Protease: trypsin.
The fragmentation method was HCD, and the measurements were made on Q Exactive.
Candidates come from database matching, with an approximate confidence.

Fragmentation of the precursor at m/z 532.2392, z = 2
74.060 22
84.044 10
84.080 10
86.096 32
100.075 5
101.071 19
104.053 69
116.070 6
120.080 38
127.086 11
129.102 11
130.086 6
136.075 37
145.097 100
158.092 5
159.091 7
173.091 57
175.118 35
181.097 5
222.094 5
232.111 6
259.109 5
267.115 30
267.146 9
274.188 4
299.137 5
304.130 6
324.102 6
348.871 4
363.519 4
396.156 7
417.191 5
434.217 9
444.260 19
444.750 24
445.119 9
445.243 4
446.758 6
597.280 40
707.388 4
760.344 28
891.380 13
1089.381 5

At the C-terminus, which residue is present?
Arginine, written R.

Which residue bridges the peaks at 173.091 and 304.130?
A residue mass of 131.040, that of methionine (M), matches the observed gap of 131.039.

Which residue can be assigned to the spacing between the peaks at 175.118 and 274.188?
The match is valine (V): gap 99.070, residue mass 99.068.

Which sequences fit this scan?
TAMYYC[Carbamidomethyl]VR
ID confidence: high
Lower-ranked matches: none in contention

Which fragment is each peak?
m/z 175.118: y1 +R
m/z 274.188: y2 +V
m/z 434.217: y3 +C[Carbamidomethyl]
m/z 597.280: y4 +Y
m/z 760.344: y5 +Y
m/z 891.380: y6 +M
m/z 173.091: b2 +TA
m/z 304.130: b3 +M
m/z 158.092: y1-NH3
m/z 417.191: y3-NH3
m/z 74.060: a1
m/z 145.097: a2
m/z 324.102: internal YC[Carbamidomethyl]
m/z 104.053: immonium M
m/z 136.075: immonium Y